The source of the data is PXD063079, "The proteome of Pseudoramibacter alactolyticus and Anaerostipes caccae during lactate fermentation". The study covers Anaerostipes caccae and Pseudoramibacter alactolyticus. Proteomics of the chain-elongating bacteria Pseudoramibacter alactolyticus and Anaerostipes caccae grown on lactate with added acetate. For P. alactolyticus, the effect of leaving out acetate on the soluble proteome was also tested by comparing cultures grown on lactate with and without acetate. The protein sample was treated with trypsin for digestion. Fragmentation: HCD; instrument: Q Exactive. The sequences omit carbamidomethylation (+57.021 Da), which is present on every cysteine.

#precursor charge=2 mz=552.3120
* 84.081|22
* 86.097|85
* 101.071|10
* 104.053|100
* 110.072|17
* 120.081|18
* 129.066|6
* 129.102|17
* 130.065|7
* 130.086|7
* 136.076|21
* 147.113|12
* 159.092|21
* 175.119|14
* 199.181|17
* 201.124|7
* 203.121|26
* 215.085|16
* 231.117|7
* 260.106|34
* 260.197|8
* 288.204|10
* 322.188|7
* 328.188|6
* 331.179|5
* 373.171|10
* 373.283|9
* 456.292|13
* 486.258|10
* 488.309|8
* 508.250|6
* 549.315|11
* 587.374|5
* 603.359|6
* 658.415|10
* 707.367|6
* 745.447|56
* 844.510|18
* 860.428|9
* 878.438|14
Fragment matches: 84.081 -> K-NH3 immonium; 86.097 -> L/I immonium; 101.071 -> a2; 104.053 -> M immonium; 129.066 -> b2; 129.102 -> y1-H2O; 130.086 -> y1-NH3; 147.113 -> y1; 203.121 -> int(MV-CO); 231.117 -> int(MV); 260.106 -> b3; 260.197 -> y2; 328.188 -> int(VDL); 373.171 -> int(SAVD); 373.283 -> y3; 488.309 -> y4; 587.374 -> y5; 658.415 -> y6; 745.447 -> y7; 844.510 -> y8
Peptide: GAMVSAVDLLK
Probability correct: 99%
Modified residues: none; Elemental formula: C48H86N12O15S; Monoisotopic mass: 1102.6056 Da; Measured neutral mass: 1102.609 Da; Residues the ladder does not order: G1-A2